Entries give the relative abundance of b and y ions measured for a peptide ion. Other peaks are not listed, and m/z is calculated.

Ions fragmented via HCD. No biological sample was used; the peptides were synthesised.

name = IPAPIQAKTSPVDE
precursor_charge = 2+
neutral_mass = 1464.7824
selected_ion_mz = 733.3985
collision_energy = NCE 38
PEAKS
- 148.060 : 13 <y1+>
- 211.144 : 100 <b2+>
- 263.087 : 32 <y2+>
- 282.181 : 28 <b3+>
- 362.156 : 3 <y3+>
- 379.234 : 14 <b4+>
- 459.209 : 38 <y4+>
- 492.318 : 3 <b5+>
- 546.241 : 8 <y5+>
- 592.812 : 16 <y11++>
- 620.377 : 3 <b6+>
- 628.330 : 8 <y12++>
- 647.288 : 2 <y6+>
- 676.856 : 3 <y13++>
- 691.414 : 5 <b7+>
- 775.383 : 17 <y7+>
- 819.509 : 2 <b8+>
- 846.420 : 20 <y8+>
- 974.479 : 17 <y9+>
- 1007.588 : 3 <b10+>
- 1087.563 : 9 <y10+>
- 1184.616 : 18 <y11+>
- 1255.653 : 7 <y12+>
- 1352.706 : 2 <y13+>

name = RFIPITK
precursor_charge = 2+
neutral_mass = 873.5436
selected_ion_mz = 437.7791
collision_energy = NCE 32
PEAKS
- 147.113 : 42 <y1+>
- 248.160 : 50 <y2+>
- 257.660 : 9 <b4++>
- 304.177 : 6 <b2+>
- 417.261 : 100 <b3+>
- 458.297 : 8 <y4+>
- 514.314 : 6 <b4+>
- 627.398 : 71 <b5+>
- 728.445 : 15 <b6+>

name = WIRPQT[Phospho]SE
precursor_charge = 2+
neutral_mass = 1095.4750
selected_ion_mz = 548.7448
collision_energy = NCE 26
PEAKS
- 148.060 : 41 <y1+>
- 235.092 : 26 <y2+>
- 300.171 : 32 <b2+>
- 341.195 : 8 <b5++>
- 456.272 : 100 <b3+>
- 475.218 : 7 <b7++>
- 641.218 : 58 <y5+>
- 681.383 : 99 <b5+>
- 797.319 : 78 <y6+>
- 910.403 : 29 <y7+>

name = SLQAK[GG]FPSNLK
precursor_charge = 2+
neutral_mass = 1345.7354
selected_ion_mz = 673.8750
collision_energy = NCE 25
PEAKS
- 147.113 : 35 <y1+>
- 201.123 : 31 <b2+>
- 260.197 : 13 <y2+>
- 329.182 : 36 <b3+>
- 400.219 : 20 <b4+>
- 509.788 : 12 <y8++>
- 558.325 : 89 <y5+>
- 573.817 : 66 <y9++>
- 630.359 : 12 <y10++>
- 642.357 : 46 <b5+>
- 705.393 : 92 <y6+>
- 789.425 : 44 <b6+>
- 947.531 : 57 <y7+>
- 1018.568 : 100 <y8+>
- 1146.627 : 28 <y9+>
- 1200.637 : 19 <b10+>

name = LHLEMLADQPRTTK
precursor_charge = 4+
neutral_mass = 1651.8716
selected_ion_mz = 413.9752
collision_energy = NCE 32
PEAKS
- 147.113 : 32 <y1+>
- 247.142 : 3 <b4++>
- 248.160 : 5 <y2+>
- 251.150 : 84 <b2+>
- 301.685 : 9 <y5++>
- 349.208 : 3 <y3+>
- 364.234 : 46 <b3+>
- 365.714 : 24 <y6++>
- 423.227 : 31 <y7++>
- 458.746 : 85 <y8++>
- 493.277 : 77 <b4+>
- 505.309 : 4 <y4+>
- 515.288 : 20 <y9++>
- 580.808 : 2 <y10++>
- 602.362 : 100 <y5+>
- 624.317 : 41 <b5+>
- 730.421 : 27 <y6+>
- 737.401 : 3 <b6+>
- 845.448 : 18 <y7+>
- 916.485 : 11 <y8+>

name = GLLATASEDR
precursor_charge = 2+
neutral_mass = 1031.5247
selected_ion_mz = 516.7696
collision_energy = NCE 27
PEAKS
- 171.113 : 26 <b2+>
- 175.119 : 4 <y1+>
- 284.197 : 54 <b3+>
- 290.146 : 5 <y2+>
- 339.656 : 4 <y6++>
- 355.234 : 16 <b4+>
- 419.188 : 5 <y3+>
- 431.717 : 12 <y8++>
- 456.282 : 6 <b5+>
- 506.221 : 31 <y4+>
- 527.319 : 2 <b6+>
- 577.258 : 42 <y5+>
- 678.305 : 100 <y6+>
- 749.342 : 93 <y7+>
- 862.427 : 30 <y8+>

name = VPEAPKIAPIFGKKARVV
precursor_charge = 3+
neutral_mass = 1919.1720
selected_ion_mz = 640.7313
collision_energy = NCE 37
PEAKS
- 118.086 : 2 <y1+>
- 197.128 : 36 <b2+>
- 217.155 : 2 <y2+>
- 286.698 : 2 <y5++>
- 326.171 : 32 <b3+>
- 350.745 : 8 <y6++>
- 368.224 : 3 <b7++>
- 373.256 : 6 <y3+>
- 379.256 : 19 <y7++>
- 397.208 : 20 <b4+>
- 403.742 : 3 <b8++>
- 444.293 : 38 <y4+>
- 452.269 : 7 <b9++>
- 452.790 : 40 <y8++>
- 509.332 : 8 <y9++>
- 557.858 : 60 <y10++>
- 572.388 : 69 <y5+>
- 582.345 : 1 <b11++>
- 593.377 : 40 <y11++>
- 622.356 : 4 <b6+>
- 649.919 : 28 <y12++>
- 700.483 : 18 <y6+>
- 713.966 : 22 <y13++>
- 735.440 : 4 <b7+>
- 757.504 : 79 <y7+>
- 762.493 : 61 <y14++>
- 798.011 : 19 <y15++>
- 806.477 : 10 <b8+>
- 862.533 : 8 <y16++>
- 904.573 : 73 <y8+>
- 911.059 : 5 <y17++>
- 1016.614 : 5 <b10+>
- 1017.657 : 15 <y9+>
- 1114.709 : 100 <y10+>
- 1185.747 : 55 <y11+>
- 1298.831 : 24 <y12+>
- 1426.926 : 4 <y13+>
- 1523.978 : 3 <y14+>